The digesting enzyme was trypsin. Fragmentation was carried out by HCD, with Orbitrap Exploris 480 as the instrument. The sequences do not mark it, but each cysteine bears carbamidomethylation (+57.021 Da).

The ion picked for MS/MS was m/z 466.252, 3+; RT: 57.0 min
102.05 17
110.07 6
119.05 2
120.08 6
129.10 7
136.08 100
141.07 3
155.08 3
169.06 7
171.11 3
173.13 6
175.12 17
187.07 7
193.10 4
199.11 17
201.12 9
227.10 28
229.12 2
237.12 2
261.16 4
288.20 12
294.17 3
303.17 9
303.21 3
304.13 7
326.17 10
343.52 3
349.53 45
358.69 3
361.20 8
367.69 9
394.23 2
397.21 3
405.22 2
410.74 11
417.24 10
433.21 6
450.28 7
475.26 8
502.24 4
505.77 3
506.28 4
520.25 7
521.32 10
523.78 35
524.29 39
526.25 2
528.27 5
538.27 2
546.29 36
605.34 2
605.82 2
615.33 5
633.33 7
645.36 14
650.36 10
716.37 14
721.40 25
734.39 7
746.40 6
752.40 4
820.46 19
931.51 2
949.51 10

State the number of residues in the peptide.
12 residues long.

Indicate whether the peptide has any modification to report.
None to report.

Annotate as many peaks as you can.
546.29 y4, 102.05 a1, 175.12 y1, 645.36 y5, 288.20 y2, 417.24 y3, 367.69 b7-18^2, 734.39 b7-18, 633.33 b6-18, 520.25 b5-18, 746.40 y6, 110.07 imm H, 433.21 b4-18, 528.27 y4-18, 752.40 b7

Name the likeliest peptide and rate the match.
EALHSITVEELR (0.99)
Probably co-isolated: EGYPEVAEAFKR (3+), giving 187.07 b2, 303.21 y2, 450.28 y3, 521.32 y4, 650.36 y5, 721.40 y6, 820.46 y7, 949.51 y8